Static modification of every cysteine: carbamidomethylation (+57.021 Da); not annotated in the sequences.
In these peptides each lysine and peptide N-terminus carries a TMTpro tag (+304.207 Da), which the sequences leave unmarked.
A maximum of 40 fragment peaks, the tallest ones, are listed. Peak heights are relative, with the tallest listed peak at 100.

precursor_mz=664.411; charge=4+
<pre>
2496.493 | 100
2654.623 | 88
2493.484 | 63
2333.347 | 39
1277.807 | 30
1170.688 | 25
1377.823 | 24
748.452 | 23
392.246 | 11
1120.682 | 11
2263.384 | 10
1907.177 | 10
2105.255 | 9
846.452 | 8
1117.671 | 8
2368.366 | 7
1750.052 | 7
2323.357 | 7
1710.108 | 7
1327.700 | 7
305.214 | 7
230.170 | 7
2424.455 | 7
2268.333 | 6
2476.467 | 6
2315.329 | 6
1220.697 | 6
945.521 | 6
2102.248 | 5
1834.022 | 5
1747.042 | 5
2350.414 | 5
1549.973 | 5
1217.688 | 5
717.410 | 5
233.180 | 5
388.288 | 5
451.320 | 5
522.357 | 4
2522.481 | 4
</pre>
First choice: SPVEEVKPKPEAK (prob. 99%)
Cleavages seen: 8 of 12
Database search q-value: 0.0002
From protein: Neurofilament medium polypeptide (Nefm, P12839)
Location: 609-621
Peaks accounted for:
2654.623,prec
1277.807,y6
1377.823,b7
748.452,y4
392.246,b1
2263.384,y12
1907.177,b9
846.452,b5
1710.108,y7
305.214,tag ion
945.521,b6
717.410,b4
451.320,y1
522.357,y2

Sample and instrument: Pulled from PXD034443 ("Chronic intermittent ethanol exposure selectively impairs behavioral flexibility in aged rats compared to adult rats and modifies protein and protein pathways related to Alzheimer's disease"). The sample originates from Rattus norvegicus. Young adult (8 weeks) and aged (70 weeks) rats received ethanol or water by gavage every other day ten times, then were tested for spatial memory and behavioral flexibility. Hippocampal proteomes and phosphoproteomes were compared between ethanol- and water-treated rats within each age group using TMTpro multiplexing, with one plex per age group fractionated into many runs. Conditions of this sample: material: hippocampus; time: aged (70 weeks old at start); tmt mix: ethanol gavage and water gavage rats; fraction: 7. The protease here was trypsin. For these measurements the instrument was Q Exactive HF.